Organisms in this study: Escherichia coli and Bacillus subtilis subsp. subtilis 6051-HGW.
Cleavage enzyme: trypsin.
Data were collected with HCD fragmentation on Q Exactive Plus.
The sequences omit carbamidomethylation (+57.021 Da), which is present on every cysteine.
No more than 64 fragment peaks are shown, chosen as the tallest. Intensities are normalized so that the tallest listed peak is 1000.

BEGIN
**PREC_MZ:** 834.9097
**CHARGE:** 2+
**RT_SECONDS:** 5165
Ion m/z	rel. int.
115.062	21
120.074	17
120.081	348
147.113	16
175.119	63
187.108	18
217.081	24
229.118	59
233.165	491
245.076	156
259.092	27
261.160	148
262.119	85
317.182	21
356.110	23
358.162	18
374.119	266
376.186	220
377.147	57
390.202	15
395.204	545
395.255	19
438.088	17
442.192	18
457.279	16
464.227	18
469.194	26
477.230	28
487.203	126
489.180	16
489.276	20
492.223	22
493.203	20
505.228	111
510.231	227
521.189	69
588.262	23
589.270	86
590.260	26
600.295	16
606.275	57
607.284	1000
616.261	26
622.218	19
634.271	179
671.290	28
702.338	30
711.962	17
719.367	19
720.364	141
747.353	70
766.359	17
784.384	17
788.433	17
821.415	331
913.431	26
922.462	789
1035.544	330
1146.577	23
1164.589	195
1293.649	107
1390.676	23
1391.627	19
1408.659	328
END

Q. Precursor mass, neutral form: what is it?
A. The neutral mass is 1667.805 Da, from (m/z − 1.00728) × 2.

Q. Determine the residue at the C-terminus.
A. It is arginine (R).

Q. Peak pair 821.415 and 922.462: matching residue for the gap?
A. The observed gap, 101.047, agrees with the residue mass of threonine (T), 101.048.

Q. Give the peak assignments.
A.
175.12 → y_1
395.20 → y_3
510.23 → y_4
607.28 → y_5
720.36 → y_6
821.42 → y_7
922.46 → y_8
1035.54 → y_9
1164.59 → y_10
1408.66 → y_12
261.16 → b_2
376.19 → b_3
505.23 → b_4
634.27 → b_5
747.35 → b_6
492.22 → y_4-H2O
493.20 → y_4-NH3
590.26 → y_5-NH3
1146.58 → y_10-H2O
1391.63 → y_12-NH3
616.26 → b_5-H2O
233.17 → a_2
606.28 → a_5
217.08 → internal DE-CO
229.12 → internal ID
245.08 → internal DE
259.09 → internal EE
356.11 → internal DEE-H2O
358.16 → internal IDE
374.12 → internal DEE
487.20 → internal IDEE
120.08 → immonium F

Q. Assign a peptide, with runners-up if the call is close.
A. FIDEEITTLPN[Deamidated]GYR - 99%

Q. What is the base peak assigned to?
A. m/z 607.284 is identified as y_5, representing the last 5 residues (PNGYR), charge 1+.